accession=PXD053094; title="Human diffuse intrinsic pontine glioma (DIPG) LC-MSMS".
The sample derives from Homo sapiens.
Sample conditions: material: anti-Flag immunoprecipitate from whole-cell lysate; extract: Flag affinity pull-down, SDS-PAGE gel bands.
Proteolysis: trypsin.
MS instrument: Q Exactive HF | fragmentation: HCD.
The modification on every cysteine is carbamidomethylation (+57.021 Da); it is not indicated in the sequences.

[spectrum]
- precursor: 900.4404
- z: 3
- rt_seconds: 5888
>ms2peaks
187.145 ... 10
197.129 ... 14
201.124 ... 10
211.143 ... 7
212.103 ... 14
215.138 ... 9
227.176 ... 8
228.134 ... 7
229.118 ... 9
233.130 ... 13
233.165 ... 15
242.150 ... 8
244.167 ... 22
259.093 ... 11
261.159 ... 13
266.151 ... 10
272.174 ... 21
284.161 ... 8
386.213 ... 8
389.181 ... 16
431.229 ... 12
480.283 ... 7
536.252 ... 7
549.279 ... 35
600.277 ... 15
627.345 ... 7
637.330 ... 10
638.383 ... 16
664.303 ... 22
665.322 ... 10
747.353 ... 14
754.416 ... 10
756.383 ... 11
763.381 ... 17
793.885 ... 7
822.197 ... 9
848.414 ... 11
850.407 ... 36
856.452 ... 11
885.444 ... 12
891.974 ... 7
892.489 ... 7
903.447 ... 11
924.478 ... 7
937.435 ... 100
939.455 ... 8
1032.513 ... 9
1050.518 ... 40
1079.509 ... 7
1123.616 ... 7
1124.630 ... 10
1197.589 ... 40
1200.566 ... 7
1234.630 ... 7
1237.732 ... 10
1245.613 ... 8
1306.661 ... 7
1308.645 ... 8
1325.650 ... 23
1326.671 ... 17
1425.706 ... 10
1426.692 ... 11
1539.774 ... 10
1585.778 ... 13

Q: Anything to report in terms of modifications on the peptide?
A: The answer is no.

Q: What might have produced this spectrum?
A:
1) EEPVSLTFPNPYQFISSVDYNPR (very strong, 99%)

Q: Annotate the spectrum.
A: {"272.174": "y2", "386.213": "y3", "549.279": "y4", "664.303": "y5", "763.381": "y6", "850.407": "y7", "937.435": "y8", "1050.518": "y9", "1197.589": "y10", "1325.650": "y11", "1585.778": "y13", "259.093": "b2", "756.383": "b7", "903.447": "b8", "1032.513": "y9-18", "1308.645": "y11-17", "637.330": "b6-18", "885.444": "b8-18", "187.145": "internal-LT-28", "197.129": "internal-PV", "201.124": "internal-SL", "212.103": "internal-PN", "215.138": "internal-LT", "233.165": "internal-FI-28", "261.159": "internal-FI", "266.151": "internal-PVS-18", "284.161": "internal-PVS", "389.181": "internal-PYQ", "536.252": "internal-PYQF", "600.277": "internal-PNPYQ", "747.353": "internal-PNPYQF"}

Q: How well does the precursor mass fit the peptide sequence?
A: Expected m/z 900.4378; deviation +2.9 ppm.

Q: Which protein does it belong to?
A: Adhesion G protein-coupled receptor L1 (ADGRL1, O94910), residues 355 to 377.